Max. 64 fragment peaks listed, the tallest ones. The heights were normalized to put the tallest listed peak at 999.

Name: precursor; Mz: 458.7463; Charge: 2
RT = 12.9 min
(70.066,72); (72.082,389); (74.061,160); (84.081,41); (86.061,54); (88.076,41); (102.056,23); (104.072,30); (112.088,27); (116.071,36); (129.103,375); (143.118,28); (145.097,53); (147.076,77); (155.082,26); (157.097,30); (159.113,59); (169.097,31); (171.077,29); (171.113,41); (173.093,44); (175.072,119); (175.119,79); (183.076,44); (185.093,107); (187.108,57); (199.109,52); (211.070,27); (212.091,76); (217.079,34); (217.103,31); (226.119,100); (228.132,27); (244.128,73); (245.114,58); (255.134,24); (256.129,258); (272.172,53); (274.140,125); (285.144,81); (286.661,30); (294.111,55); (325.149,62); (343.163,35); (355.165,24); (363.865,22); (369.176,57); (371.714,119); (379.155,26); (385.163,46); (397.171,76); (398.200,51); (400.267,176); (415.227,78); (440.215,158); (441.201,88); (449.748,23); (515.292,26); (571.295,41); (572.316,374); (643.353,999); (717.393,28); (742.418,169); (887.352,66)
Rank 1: SSVAGDKPR (near certain, 99%)
Formula: C37H65N13O14
Error: +0.7 ppm
Explained intensity: 61%
Bonds covered: 8 of 8
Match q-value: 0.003
From protein: Immunoglobulin mu Fc receptor (FCMR, O60667)
Position in protein: 194-202
Species: Homo sapiens
Assignments:
175.12  y(1)
272.17  y(2)
400.27  y(3)
515.29  y(4)
572.32  y(5)
286.66  y(5)^2+
643.35  y(6)
742.42  y(7)
371.71  y(7)^2+
415.23  y(8)^2+
175.07  b(2)
274.14  b(3)
256.13  b(3)-18
147.08  a(2)
143.12  int. VA-28
159.11  int. SV-28
169.10  int. SV-18
171.11  int. VA
187.11  int. SV
228.13  int. VAG
244.13  int. DK
343.16  int. VAGD
398.20  int. GDKP
70.07  Imm-P
72.08  Imm-V
84.08  Imm-K-17
112.09  Imm-R-17

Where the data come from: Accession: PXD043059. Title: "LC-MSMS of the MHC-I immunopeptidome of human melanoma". Sample origin: Homo sapiens. Sample details: extract: MHC class I immunoprecipitated peptides. No protease digestion was performed before the peptides were measured. Acquired on orbitrap.